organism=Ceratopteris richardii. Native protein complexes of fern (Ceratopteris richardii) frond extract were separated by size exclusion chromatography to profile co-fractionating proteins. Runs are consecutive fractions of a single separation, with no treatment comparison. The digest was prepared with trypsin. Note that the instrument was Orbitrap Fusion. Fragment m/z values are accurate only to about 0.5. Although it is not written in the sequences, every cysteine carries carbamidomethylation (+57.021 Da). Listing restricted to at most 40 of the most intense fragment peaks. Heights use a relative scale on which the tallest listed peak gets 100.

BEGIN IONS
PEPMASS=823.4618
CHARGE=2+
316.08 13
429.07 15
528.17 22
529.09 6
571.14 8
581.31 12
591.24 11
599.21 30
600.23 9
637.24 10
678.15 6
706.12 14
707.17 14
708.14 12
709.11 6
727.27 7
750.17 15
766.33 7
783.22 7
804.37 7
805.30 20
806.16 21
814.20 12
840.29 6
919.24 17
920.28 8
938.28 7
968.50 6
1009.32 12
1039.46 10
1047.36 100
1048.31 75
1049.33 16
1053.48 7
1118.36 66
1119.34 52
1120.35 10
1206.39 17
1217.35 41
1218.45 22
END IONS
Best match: SDIIVAPSILSANFAK
Confidence: probable, 90%
Modified residues: none | Chemical formula: C75H124N18O23 | Monoisotopic mass: 1644.9087 Da | Precursor mass error: +0.2 ppm
Labelled peaks: 316.08 b3 | 429.07 b4 | 528.17 b5 | 529.09 b5 isotope | 571.14 a6 | 581.31 b6-H2O | 599.21 b6 | 600.23 b6 isotope | 637.24 y6 | 678.15 b7-H2O | 750.17 y7 | 783.22 b8 | 814.20 parent-H2O++ | 1009.32 b10 | 1047.36 y10 | 1048.31 y10 isotope | 1118.36 y11 | 1119.34 y11 isotope | 1217.35 y12 | 1218.45 y12 isotope